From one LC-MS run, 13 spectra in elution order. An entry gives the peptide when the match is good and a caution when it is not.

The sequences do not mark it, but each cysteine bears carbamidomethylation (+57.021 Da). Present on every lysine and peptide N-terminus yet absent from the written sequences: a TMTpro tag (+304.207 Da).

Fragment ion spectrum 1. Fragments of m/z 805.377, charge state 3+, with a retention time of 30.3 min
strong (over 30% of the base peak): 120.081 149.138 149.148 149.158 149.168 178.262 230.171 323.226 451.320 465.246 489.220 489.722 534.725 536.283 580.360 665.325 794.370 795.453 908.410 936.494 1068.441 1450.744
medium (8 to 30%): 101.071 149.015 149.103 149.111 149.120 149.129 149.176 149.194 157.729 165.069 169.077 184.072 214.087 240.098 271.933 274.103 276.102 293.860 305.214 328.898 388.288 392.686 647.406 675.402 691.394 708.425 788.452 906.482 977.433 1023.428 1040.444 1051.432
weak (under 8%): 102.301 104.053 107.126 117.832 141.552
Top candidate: CAEENCFM[Oxidation]QQSQEK as its M+1 isotope
ID confidence: almost certain
Mods: oxidation on M8; Species: Mus musculus
Matched peaks: 101.07 -> immonium Q; 104.05 -> immonium M; 120.08 -> immonium F; 305.21 -> whole tag; 451.32 -> y1+; 465.25 -> b1+; 536.28 -> b2+; 580.36 -> y2+; 665.33 -> b3+; 691.39 -> y3-NH3+; 708.43 -> y3+; 794.37 -> b4+; 795.45 -> y4+; 906.48 -> y5-NH3+; 908.41 -> b5+; 1040.44 -> a6+; 1068.44 -> b6+

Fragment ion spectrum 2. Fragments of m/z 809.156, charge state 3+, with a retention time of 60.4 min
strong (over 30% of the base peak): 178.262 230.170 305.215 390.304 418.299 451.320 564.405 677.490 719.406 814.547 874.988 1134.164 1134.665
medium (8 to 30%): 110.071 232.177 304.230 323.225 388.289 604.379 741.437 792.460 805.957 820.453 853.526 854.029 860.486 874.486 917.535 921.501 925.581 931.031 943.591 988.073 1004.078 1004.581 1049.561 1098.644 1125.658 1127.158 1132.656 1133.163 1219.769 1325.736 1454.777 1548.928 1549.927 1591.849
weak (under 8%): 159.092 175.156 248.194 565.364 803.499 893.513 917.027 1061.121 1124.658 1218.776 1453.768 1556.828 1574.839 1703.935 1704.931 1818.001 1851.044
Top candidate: IWDTTQKEHLLK as its M+1 isotope
ID confidence: almost certain
Mods: only the fixed ones; Species: Mus musculus
Matched peaks: 110.07 -> immonium H; 159.09 -> immonium W; 305.22 -> whole tag; 390.30 -> a1+; 418.30 -> b1+; 451.32 -> y1+; 564.41 -> y2+; 604.38 -> b2+; 677.49 -> y3+; 719.41 -> b3+; 741.44 -> b7++; 792.46 -> a4+; 805.96 -> b8++; 814.55 -> y4+; 820.45 -> b4+; 853.53 -> y9++; 854.03 -> y9++ isotope; 874.49 -> b9++; 874.99 -> b9++ isotope; 921.50 -> b5+; 925.58 -> y5-H2O+; 931.03 -> b10++; 943.59 -> y5+; 1004.08 -> y11++; 1004.58 -> y11++ isotope; 1049.56 -> b6+

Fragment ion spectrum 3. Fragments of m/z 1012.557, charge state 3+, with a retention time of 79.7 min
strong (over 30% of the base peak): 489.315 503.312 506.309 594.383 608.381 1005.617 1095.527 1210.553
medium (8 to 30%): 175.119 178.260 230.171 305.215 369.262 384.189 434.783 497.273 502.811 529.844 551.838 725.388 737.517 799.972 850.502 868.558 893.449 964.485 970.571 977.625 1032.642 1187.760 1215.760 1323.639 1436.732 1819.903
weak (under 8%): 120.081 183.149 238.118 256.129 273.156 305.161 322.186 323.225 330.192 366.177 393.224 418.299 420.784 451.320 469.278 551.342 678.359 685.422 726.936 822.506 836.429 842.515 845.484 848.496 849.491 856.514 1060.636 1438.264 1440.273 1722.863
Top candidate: KMHPLPGTQLLDMAGGTGDIAFR as its M+1 isotope
ID confidence: almost certain
Mods: only the fixed ones; Species: Mus musculus
Matched peaks: 120.08 -> immonium F; 175.12 -> y1+; 238.12 -> PGT-H2O internal; 256.13 -> PGT internal; 305.16 -> y2-NH3+; 305.22 -> whole tag; 322.19 -> y2+; 369.26 -> b1++; 384.19 -> PGTQ internal; 393.22 -> y3+; 434.78 -> b2++; 497.27 -> PGTQL internal; 503.31 -> b3++; 506.31 -> y4+; 551.84 -> b4++; 608.38 -> b5++; 678.36 -> y6+; 685.42 -> b7++; 726.94 -> b8-H2O++; 737.52 -> b1+; 799.97 -> b9++; 836.43 -> y8+; 856.51 -> b10++; 868.56 -> b2+; 893.45 -> y9+; 964.49 -> y10+; 970.57 -> b12++; 977.63 -> a3+; 1005.62 -> b3+; 1095.53 -> y11+; 1187.76 -> a5+; 1210.55 -> y12+; 1215.76 -> b5+; 1323.64 -> y13+; 1436.73 -> y14+; 1722.86 -> y17+; 1819.90 -> y18+

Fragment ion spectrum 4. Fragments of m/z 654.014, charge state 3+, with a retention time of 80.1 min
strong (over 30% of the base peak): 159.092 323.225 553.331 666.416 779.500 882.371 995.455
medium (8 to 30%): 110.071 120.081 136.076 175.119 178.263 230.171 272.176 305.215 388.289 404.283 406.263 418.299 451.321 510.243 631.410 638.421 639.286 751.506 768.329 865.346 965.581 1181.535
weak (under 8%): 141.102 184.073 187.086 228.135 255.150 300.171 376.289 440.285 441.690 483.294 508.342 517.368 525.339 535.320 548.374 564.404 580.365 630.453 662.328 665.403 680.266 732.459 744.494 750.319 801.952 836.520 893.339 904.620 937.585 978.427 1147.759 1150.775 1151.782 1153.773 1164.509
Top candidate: TFLIWINEED[Dehydrated]HTR
ID confidence: about even
Competing matches: TFLIWINEEDHT[Dehydrated]R - less likely
Species: Mus musculus
Matched peaks for the leading candidate: 110.07 -> immonium H; 120.08 -> immonium F; 159.09 -> immonium W; 175.12 -> y1+; 228.14 -> IN internal; 272.18 -> IW-CO internal; 300.17 -> IW internal; 305.22 -> whole tag; 406.26 -> b1+; 441.69 -> y7++; 510.24 -> y4+; 525.34 -> a2+; 535.32 -> b2-H2O+; 553.33 -> b2+; 638.42 -> a3+; 639.29 -> y5+; 666.42 -> b3+; 750.32 -> y6-H2O+; 751.51 -> a4+; 768.33 -> y6+; 779.50 -> b4+; 865.35 -> y7-NH3+; 882.37 -> y7+; 937.59 -> a5+; 965.58 -> b5+; 978.43 -> y8-NH3+; 995.46 -> y8+; 1164.51 -> y9-NH3+; 1181.54 -> y9+

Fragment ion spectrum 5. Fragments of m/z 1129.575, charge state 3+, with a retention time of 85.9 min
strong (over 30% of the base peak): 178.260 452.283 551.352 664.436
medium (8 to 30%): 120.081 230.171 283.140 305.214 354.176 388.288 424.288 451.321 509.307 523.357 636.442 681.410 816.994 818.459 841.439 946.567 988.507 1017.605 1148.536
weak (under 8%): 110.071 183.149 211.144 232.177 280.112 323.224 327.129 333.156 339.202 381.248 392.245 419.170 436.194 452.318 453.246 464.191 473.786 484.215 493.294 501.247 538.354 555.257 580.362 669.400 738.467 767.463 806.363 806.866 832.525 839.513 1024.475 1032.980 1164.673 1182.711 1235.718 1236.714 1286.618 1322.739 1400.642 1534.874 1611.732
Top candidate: FVLPANAFASPLQNPDNHCFCTEK as its M+1 isotope
ID confidence: highly likely
Competing matches: FVLPANAFASPLQN[Deamidated]PDNHCFCTEK - less likely
Mods: only the fixed ones; Species: Mus musculus
Matched peaks for the leading candidate: 110.07 -> immonium H; 120.08 -> immonium F; 183.15 -> LP-CO internal; 211.14 -> LP internal; 283.14 -> PAN internal; 305.21 -> whole tag; 327.13 -> NPD internal; 333.16 -> NAF internal; 339.20 -> PLQ internal; 354.18 -> PANA internal; 381.25 -> VLPA internal; 424.29 -> a1+; 451.32 -> y1+; 452.28 -> b1+; 453.25 -> PLQN internal; 464.19 -> PDNH internal; 501.25 -> PANAF internal; 523.36 -> a2+; 551.35 -> b2+; 580.36 -> y2+; 636.44 -> a3+; 664.44 -> b3+; 681.41 -> y3+; 806.36 -> y10++; 806.87 -> y10++ isotope; 832.53 -> b5+; 841.44 -> y4+; 946.57 -> b6+; 988.51 -> y5+; 1017.61 -> b7+; 1148.54 -> y6+; 1164.67 -> b8+; 1235.72 -> b9+; 1236.71 -> b9+ isotope; 1322.74 -> b10+; 1611.73 -> y10+

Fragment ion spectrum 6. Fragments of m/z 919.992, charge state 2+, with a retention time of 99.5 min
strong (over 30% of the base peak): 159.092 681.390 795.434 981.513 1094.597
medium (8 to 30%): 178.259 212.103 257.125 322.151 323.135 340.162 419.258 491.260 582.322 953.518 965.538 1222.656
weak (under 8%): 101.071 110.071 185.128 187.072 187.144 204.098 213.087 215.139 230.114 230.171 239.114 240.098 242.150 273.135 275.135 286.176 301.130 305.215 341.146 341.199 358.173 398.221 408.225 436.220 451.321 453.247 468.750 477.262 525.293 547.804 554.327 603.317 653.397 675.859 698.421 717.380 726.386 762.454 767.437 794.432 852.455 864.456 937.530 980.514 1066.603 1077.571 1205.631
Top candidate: NYVNWIQQTIAAN
ID confidence: almost certain
Mods: only the fixed ones; Species: Sus scrofa
Matched peaks: 101.07 -> immonium Q; 159.09 -> immonium W; 185.13 -> IA internal; 187.07 -> y2-NH3+; 187.14 -> TI-CO internal; 204.10 -> y2+; 212.10 -> QT-H2O internal; 215.14 -> TI internal; 230.11 -> QT internal; 242.15 -> IQ internal; 257.13 -> y3-H2O+; 273.14 -> NW-CO internal; 275.14 -> y3+; 286.18 -> TIA internal; 301.13 -> NW internal; 305.22 -> whole tag; 340.16 -> QQT-H2O internal; 358.17 -> QQT internal; 419.26 -> b1+; 554.33 -> a2+; 582.32 -> b2+; 653.40 -> a3+; 681.39 -> b3+; 767.44 -> a4+; 795.43 -> b4+; 953.52 -> a5+; 981.51 -> b5+; 1066.60 -> a6+; 1077.57 -> b6-NH3+; 1094.60 -> b6+; 1205.63 -> b7-NH3+; 1222.66 -> b7+

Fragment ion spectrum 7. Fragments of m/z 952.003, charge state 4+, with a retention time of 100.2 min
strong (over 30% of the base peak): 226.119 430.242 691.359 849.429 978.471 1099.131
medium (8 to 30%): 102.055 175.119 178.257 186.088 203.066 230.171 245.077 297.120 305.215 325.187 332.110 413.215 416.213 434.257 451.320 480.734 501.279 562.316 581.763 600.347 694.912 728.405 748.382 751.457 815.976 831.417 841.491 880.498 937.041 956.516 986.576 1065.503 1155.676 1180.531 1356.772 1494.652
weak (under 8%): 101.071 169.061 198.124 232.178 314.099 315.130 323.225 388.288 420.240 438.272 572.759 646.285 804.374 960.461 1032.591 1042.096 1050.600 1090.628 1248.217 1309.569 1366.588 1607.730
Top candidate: EQEGTESDEGQLPQVLEELKDLQVAPGTR as its M+1 isotope
ID confidence: almost certain
Mods: only the fixed ones; Species: Mus musculus
Matched peaks: 101.07 -> immonium Q; 102.06 -> immonium E; 175.12 -> y1+; 186.09 -> GQ internal; 198.12 -> PQ-CO internal; 203.07 -> SD internal; 226.12 -> PQ internal; 245.08 -> DE internal; 297.12 -> QEG-H2O internal; 305.22 -> whole tag; 314.10 -> ESD-H2O internal; 315.13 -> QEG internal; 325.19 -> PQV internal; 332.11 -> ESD internal; 413.22 -> y4-NH3+; 430.24 -> y4+; 434.26 -> b1+; 438.27 -> LPQV internal; 501.28 -> y5+; 562.32 -> b2+; 600.35 -> y6+; 691.36 -> b3+; 694.91 -> y10++; 728.41 -> y7+; 748.38 -> b4+; 751.46 -> y11++; 815.98 -> y12++; 831.42 -> b5-H2O+; 841.49 -> y8+; 849.43 -> b5+; 880.50 -> y13++; 937.04 -> y14++; 956.52 -> y9+; 960.46 -> b6-H2O+; 978.47 -> b6+; 986.58 -> y15++; 1042.10 -> y16-NH3++; 1050.60 -> y16++; 1065.50 -> b7+; 1099.13 -> y17++; 1155.68 -> y18++; 1180.53 -> b8+; 1248.22 -> y20++; 1309.57 -> b9+; 1366.59 -> b10+; 1494.65 -> b11+; 1607.73 -> b12+

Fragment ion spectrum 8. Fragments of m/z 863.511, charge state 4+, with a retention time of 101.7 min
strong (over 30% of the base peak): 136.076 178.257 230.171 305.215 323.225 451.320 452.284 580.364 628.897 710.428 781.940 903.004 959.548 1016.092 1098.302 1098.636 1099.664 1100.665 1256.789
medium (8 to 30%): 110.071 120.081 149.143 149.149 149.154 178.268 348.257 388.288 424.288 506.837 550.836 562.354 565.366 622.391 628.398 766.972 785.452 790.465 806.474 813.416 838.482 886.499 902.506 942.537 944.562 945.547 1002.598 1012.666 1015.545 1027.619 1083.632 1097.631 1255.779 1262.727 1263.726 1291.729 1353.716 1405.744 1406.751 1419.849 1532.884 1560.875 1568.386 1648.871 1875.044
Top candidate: FLGYTEKDLELLYPFKEK as its M+1 isotope
ID confidence: almost certain
Mods: only the fixed ones; Species: Mus musculus
Matched peaks: 120.08 -> immonium F; 136.08 -> immonium Y; 305.22 -> whole tag; 424.29 -> a1+; 451.32 -> y1+; 452.28 -> b1+; 506.84 -> y3++; 562.35 -> y2-H2O+; 565.37 -> b2+; 580.36 -> y2+; 622.39 -> b3+; 628.90 -> y5++; 710.43 -> y6++; 766.97 -> y7++; 781.94 -> b8++; 785.45 -> b4+; 790.47 -> EKDL internal; 806.47 -> PFKE internal; 838.48 -> b9++; 886.50 -> b5+; 903.00 -> b10++; 959.55 -> b11++; 1012.67 -> y3+; 1015.55 -> b6+; 1016.09 -> b12++; 1256.79 -> y5+; 1419.85 -> y6+

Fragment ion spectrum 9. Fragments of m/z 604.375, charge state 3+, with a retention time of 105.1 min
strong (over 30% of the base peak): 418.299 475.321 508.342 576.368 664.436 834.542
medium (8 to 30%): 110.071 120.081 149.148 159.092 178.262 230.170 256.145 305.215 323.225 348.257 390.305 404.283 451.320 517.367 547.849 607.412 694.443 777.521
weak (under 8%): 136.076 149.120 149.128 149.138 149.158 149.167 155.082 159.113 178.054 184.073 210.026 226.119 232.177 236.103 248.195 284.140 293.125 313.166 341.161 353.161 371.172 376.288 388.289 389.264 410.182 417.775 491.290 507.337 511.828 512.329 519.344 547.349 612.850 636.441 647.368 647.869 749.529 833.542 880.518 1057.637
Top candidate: VLFLGPWSVGK
ID confidence: almost certain
Mods: only the fixed ones; Species: Mus musculus
Matched peaks: 120.08 -> immonium F; 159.09 -> immonium W; 305.22 -> whole tag; 341.16 -> GPW internal; 353.16 -> PWS-H2O internal; 371.17 -> PWS internal; 376.29 -> a1+; 404.28 -> b1+; 451.32 -> y1+; 508.34 -> y2+; 517.37 -> b2+; 607.41 -> y3+; 636.44 -> a3+; 664.44 -> b3+; 694.44 -> y4+; 749.53 -> a4+; 777.52 -> b4+; 834.54 -> b5+; 880.52 -> y5+

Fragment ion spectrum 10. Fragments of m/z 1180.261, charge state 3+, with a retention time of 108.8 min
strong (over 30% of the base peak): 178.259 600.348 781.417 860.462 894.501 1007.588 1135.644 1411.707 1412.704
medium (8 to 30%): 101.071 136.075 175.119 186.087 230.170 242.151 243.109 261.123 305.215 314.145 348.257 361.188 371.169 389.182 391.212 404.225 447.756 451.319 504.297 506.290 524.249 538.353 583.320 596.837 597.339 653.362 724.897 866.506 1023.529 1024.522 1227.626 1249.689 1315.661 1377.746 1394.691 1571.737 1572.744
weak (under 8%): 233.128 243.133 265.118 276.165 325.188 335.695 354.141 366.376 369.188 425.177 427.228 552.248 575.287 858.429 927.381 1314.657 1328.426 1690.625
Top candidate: GGSFQLLQGGQALEYLCPSGFYPYPVQTR as its M+1 isotope
ID confidence: almost certain
Mods: only the fixed ones
Matched peaks: 101.07 -> immonium Q; 136.08 -> immonium Y; 175.12 -> y1+; 186.09 -> QG internal; 233.13 -> YP-CO internal; 242.15 -> QL internal; 243.11 -> QGG internal; 243.13 -> LE internal; 261.12 -> YP internal; 276.17 -> y2+; 305.22 -> whole tag; 314.15 -> GGQA internal; 325.19 -> PVQ internal; 371.17 -> QGGQ internal; 389.18 -> PSGF internal; 404.23 -> y3+; 506.29 -> b3+; 552.25 -> PSGFY internal; 583.32 -> y5-NH3+; 600.35 -> y5+; 653.36 -> b4+; 781.42 -> b5+; 860.46 -> y7+; 866.51 -> a6+; 894.50 -> b6+; 1007.59 -> b7+; 1023.53 -> y8+; 1135.64 -> b8+; 1227.63 -> y10+; 1249.69 -> b10+; 1314.66 -> y11+; 1315.66 -> y11+ isotope; 1377.75 -> b11+; 1411.71 -> y12+; 1412.70 -> y12+ isotope; 1571.74 -> y13+; 1572.74 -> y13+ isotope

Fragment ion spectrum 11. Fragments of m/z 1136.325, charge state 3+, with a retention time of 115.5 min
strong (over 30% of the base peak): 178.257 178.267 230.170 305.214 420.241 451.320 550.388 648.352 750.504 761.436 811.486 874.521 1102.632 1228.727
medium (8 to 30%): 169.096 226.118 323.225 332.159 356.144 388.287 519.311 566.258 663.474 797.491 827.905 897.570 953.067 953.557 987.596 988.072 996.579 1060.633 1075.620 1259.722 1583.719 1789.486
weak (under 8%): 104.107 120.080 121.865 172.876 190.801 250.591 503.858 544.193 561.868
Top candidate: DVEILLDSKPVSSWPAYFSIVK as its M+1 isotope
ID confidence: almost certain
Mods: only the fixed ones; Species: Mus musculus
Matched peaks: 120.08 -> immonium F; 169.10 -> PA internal; 305.21 -> whole tag; 332.16 -> PAY internal; 420.24 -> b1+; 451.32 -> y1+; 519.31 -> b2+; 550.39 -> y2+; 566.26 -> PAYFS internal; 648.35 -> b3+; 663.47 -> y3+; 750.50 -> y4+; 761.44 -> b4+; 811.49 -> b9++; 874.52 -> b5+; 897.57 -> y5+; 953.07 -> b12++; 987.60 -> b6+; 988.07 -> b13-NH3++; 996.58 -> b13++; 1060.63 -> y6+; 1102.63 -> b7+; 1228.73 -> y8+

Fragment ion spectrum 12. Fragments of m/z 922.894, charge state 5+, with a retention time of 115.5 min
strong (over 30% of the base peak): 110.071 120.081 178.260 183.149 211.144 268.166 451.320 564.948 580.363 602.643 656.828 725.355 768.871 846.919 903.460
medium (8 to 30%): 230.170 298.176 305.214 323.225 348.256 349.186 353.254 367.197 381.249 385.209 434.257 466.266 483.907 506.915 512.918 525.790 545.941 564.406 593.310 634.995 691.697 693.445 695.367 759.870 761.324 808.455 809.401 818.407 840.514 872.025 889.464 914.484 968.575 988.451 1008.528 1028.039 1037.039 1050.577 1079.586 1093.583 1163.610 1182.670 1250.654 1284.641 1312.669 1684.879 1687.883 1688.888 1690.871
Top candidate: YRGEEEPFHSVGLPIGLPLSSVIPYTHFDVQFLEK as its M+1 isotope
ID confidence: highly likely
Mods: only the fixed ones; Species: Mus musculus
Matched peaks: 110.07 -> immonium H; 120.08 -> immonium F; 183.15 -> LP-CO internal; 211.14 -> LP internal; 268.17 -> GLP internal; 298.18 -> PLS internal; 305.21 -> whole tag; 381.25 -> GLPI internal; 385.21 -> PLSS internal; 451.32 -> y1+; 483.91 -> b9+++; 512.92 -> b10+++; 545.94 -> b11+++; 564.95 -> b12+++; 580.36 -> y2+; 602.64 -> b13+++; 635.00 -> b14+++; 656.83 -> b8++; 691.70 -> b16+++; 693.45 -> y3+; 725.36 -> b9++; 759.87 -> b10-H2O++; 761.32 -> PYTHFD internal; 768.87 -> b10++; 809.40 -> b11-H2O++; 818.41 -> b11++; 840.51 -> y4+; 846.92 -> b12++; 903.46 -> b13++; 914.48 -> y12++; 968.58 -> y5+; 1008.53 -> b15++; 1028.04 -> b16-H2O++; 1037.04 -> b16++; 1093.58 -> b17++; 1182.67 -> y7+

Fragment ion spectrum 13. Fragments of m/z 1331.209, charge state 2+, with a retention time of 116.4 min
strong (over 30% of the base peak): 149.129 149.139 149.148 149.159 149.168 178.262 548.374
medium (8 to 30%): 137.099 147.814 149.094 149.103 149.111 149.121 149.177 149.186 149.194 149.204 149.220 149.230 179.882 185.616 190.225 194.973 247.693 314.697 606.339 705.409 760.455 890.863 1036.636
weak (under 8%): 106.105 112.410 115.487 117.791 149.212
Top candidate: DSVVLNFNPFMAFNPDPK as its M+1 isotope
ID confidence: about even
Matched peaks: 548.37 -> y2+; 606.34 -> b3+; 705.41 -> b4+; 760.46 -> y4+

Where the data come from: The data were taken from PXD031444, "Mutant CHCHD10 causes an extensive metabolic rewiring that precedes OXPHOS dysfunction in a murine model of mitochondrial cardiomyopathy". The sample under study is from Mus musculus. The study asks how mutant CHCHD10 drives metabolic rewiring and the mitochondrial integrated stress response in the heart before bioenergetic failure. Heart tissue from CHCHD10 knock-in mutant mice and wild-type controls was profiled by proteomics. Experimental condition: material: heart. Protein digestion was performed with trypsin. The fragmentation method was HCD, and the measurements were made on Orbitrap Fusion Lumos.